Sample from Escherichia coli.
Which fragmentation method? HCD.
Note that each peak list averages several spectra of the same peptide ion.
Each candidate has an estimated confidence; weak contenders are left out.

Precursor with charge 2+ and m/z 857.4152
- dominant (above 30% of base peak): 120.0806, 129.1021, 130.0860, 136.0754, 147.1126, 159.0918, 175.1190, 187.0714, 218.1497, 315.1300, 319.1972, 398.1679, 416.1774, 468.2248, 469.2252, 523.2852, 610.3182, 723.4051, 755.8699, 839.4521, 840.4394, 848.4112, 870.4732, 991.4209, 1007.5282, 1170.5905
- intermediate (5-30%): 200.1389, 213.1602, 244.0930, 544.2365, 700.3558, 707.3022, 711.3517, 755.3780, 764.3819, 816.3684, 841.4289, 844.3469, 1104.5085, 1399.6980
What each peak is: 147.1126: y1; 129.1021: y1-H2O; 1007.5282: y9; 218.1497: y2; 870.4732: y8; 120.0806: immonium F; 610.3182: y6; 319.1972: y3; 1170.5905: y10; 755.8699: y13-NH3²⁺; 130.0860: y1-NH3; 315.1300: b3; 723.4051: y7; 416.1774: b4; 848.4112: precursor-H2O²⁺; 136.0754: immonium Y; 187.0714: b2; 398.1679: b4-H2O; 991.4209: b8; 523.2852: y5; 764.3819: y13²⁺; 200.1389: y2-H2O; 244.0930: int DQ; 755.3780: y13-H2O²⁺; 1399.6980: y12; 700.3558: y12²⁺; 544.2365: b5; 1104.5085: b9; 707.3022: b6
Hits:
* ADQTQYHFLSGFTAK 99%
PTMs: none
Chemical formula: C78H112N20O24
Calculated monoisotopic mass: 1712.8158 Da
Bonds covered: 12 of 14
Protein match: Phosphoenolpyruvate carboxykinase (ATP) (pckA, P22259)
Order not shown by the fragments: A1-D2, G11-F12